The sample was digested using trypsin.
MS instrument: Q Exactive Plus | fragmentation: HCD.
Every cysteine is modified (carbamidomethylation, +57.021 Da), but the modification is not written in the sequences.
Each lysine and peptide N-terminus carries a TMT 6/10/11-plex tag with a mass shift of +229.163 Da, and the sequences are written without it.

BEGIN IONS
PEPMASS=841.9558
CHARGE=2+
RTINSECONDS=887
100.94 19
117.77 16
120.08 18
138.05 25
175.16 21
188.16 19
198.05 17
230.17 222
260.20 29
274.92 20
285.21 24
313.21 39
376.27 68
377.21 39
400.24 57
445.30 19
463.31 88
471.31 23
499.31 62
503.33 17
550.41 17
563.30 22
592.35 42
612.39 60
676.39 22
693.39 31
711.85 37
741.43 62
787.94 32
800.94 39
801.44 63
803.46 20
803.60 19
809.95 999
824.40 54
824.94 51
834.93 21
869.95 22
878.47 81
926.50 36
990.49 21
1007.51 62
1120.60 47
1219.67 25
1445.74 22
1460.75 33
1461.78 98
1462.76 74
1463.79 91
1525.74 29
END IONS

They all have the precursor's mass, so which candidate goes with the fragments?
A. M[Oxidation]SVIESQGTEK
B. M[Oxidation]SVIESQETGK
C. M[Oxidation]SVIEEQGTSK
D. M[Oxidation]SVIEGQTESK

D, sequence M[Oxidation]SVIEGQTESK. Matched b and y ions by option: 8 for A, 8 for B, 9 for C and 12 for D.

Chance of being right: 0.99
Annotated peaks: {"y1 +K": 376.27, "y2 +S": 463.31, "y3 +E": 592.35, "y4 +T": 693.39, "y6 +GQ": 878.47, "y7 +E": 1007.51, "y8 +I": 1120.60, "y9 +V": 1219.67, "b1 +M[Oxidation]": 377.21, "b3 +SV": 563.30, "b4 +I": 676.39, "b7 +EGQ": 990.49, "y2-H2O": 445.30, "y5-H2O": 803.46, "b2-CH4SO": 400.24, "b3-CH4SO": 499.31, "b4-CH4SO": 612.39, "b5-CH4SO": 741.43, "precursor-CH4SO 2+": 809.95, "tag ion": 230.17}